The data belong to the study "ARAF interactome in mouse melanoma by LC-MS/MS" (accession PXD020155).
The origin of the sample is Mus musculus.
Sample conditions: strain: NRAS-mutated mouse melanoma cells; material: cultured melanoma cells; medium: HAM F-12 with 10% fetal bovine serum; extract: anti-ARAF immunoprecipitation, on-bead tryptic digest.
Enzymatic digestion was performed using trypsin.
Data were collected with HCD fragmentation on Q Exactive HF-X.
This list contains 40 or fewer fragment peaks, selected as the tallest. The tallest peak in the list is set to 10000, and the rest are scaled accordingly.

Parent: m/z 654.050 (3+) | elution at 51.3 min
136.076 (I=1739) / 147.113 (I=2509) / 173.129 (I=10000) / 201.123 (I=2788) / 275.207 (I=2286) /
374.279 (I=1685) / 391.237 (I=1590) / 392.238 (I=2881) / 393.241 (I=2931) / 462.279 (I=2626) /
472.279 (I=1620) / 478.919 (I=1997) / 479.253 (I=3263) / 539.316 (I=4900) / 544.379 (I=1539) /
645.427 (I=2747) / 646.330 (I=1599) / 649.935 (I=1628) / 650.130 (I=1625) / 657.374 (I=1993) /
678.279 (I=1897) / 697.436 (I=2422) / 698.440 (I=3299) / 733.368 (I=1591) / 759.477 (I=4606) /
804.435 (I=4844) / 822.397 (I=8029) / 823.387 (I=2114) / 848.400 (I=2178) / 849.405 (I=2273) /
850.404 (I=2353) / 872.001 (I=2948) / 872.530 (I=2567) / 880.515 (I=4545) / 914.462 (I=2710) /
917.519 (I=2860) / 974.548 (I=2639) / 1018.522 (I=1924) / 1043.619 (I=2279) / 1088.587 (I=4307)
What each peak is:
173.129  a2+
804.435  b7+
759.477  y7+
880.515  y16++
1088.587  b10+
479.253  b9-NH3++
872.001  y16-NH3++
917.519  b8+
201.123  b2+
645.427  y6+
974.548  b9+
147.113  y1+
275.207  y2+
1043.619  y10+
657.374  b6+
374.279  y3+
544.379  y5+
Sequence: SINSRVFIGNLNTAVVKK (confidence 0.99)
Share of listed intensity explained: 50%; Cleavages seen: 12 of 17; From protein: RNA-binding protein Raly (Raly, Q64012); Location: 18-35; Measured neutral mass: 1959.128 Da; Residues the ladder does not order: S1-I2, N3-V6, A14-V15